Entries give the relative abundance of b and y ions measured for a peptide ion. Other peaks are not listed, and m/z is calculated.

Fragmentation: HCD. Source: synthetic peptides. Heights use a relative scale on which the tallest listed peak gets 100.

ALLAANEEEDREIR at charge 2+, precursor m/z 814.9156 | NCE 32
• 175.119: 100 = y1
• 185.128: 87 = b2
• 288.203: 48 = y2
• 298.213: 65 = b3
• 369.250: 27 = b4
• 417.246: 24 = y3
• 440.287: 9 = b5
• 473.733: 12 = y7(2+)
• 538.254: 5 = y8(2+)
• 573.347: 73 = y4
• 595.276: 8 = y9(2+)
• 630.794: 19 = y10(2+)
• 666.313: 33 = y11(2+)
• 683.372: 10 = b7
• 688.374: 11 = y5
• 722.855: 32 = y12(2+)
• 779.397: 13 = y13(2+)
• 817.416: 8 = y6
• 1056.484: 11 = b10
• 1212.585: 6 = b11
• 1260.582: 7 = y10
• 1341.628: 25 = b12
• 1454.712: 15 = b13

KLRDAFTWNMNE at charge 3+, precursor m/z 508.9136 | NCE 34
• 148.060: 100 = y1
• 242.186: 1 = b2
• 257.161: 1 = b4(2+)
• 262.103: 9 = y2
• 366.214: 3 = b6(2+)
• 398.287: 1 = b3
• 416.737: 12 = b7(2+)
• 509.777: 12 = b8(2+)
• 513.314: 2 = b4
• 566.799: 31 = b9(2+)
• 584.352: 2 = b5
• 632.319: 5 = b10(2+)
• 689.340: 1 = b11(2+)
• 731.420: 6 = b6
• 832.468: 5 = b7
• 1018.547: 3 = b8
• 1132.590: 3 = b9

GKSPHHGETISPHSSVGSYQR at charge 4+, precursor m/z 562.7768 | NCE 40
• 175.119: 28 = y1
• 186.124: 45 = b2
• 273.156: 16 = b3
• 303.178: 6 = y2
• 415.699: 6 = b8(2+)
• 466.241: 10 = y3
• 507.267: 6 = b5
• 510.746: 23 = y9(2+)
• 553.273: 13 = y4
• 559.273: 22 = y10(2+)
• 566.281: 12 = b11(2+)
• 581.280: 13 = y16(3+)
• 602.789: 15 = y11(2+)
• 610.294: 71 = y5
• 626.966: 16 = y17(3+)
• 688.328: 7 = y19(3+)
• 709.363: 23 = y6
• 796.395: 58 = y7
• 802.887: 14 = y15(2+)
• 871.416: 15 = y16(2+)
• 883.427: 100 = y8
• 1020.486: 19 = y9
• 1117.538: 22 = y10
• 1204.571: 8 = y11

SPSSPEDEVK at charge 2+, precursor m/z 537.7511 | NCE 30
• 147.113: 100 = y1
• 185.092: 90 = b2
• 246.181: 12 = y2
• 272.124: 27 = b3
• 358.677: 40 = y6(2+)
• 359.156: 11 = b4
• 402.193: 11 = y7(2+)
• 494.235: 92 = y9(2+)
• 716.346: 96 = y6
• 803.378: 55 = y7
• 890.410: 94 = y8